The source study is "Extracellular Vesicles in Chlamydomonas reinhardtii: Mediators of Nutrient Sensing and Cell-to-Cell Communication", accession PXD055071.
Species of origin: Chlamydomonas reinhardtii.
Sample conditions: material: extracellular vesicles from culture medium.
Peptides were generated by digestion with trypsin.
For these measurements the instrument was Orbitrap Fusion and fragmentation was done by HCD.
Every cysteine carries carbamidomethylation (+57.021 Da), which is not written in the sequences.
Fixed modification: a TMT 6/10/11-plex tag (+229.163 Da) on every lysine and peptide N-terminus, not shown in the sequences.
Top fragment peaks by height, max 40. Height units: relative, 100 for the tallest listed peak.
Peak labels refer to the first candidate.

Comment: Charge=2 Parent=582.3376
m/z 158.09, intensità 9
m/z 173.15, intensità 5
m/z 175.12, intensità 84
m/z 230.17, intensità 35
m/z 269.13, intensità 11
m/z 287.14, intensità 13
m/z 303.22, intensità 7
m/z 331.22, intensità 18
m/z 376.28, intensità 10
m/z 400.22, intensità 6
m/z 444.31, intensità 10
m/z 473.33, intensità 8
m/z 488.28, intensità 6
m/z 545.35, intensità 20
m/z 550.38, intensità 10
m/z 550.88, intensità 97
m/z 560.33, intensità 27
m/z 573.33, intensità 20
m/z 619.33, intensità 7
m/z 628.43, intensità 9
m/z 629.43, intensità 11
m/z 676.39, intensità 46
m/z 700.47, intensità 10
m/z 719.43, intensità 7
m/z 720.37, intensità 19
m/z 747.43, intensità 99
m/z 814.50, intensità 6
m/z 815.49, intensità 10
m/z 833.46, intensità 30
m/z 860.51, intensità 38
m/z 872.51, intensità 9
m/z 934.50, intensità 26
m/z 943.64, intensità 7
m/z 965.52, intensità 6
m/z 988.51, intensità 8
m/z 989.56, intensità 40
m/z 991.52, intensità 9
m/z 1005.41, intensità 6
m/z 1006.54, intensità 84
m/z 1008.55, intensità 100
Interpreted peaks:
* 158.09 = y1-NH3
* 175.12 = y1
* 230.17 = intact tag
* 287.14 = y2-NH3
* 303.22 = a1
* 331.22 = b1
* 400.22 = y3-NH3
* 444.31 = b2
* 488.28 = y4
* 545.35 = b3
* 573.33 = prec-H2O++
* 619.33 = y5
* 676.39 = b4
* 719.43 = a5
* 720.37 = y6
* 747.43 = b5
* 833.46 = y7
* 860.51 = b6
* 989.56 = b7
Best match: TLTMAIER
Conf.: 99%
Competing matches: -
Mods: only the fixed ones
Formula: C47[13C]4H91N12[15N]O15S
Mass error: +2.0 ppm
Matched intensity: 52%
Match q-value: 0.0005
Protein: ABC transporter domain-containing protein (CHLRE_14g618400v5, A0A2K3CXR7)
Protein positions: 736-743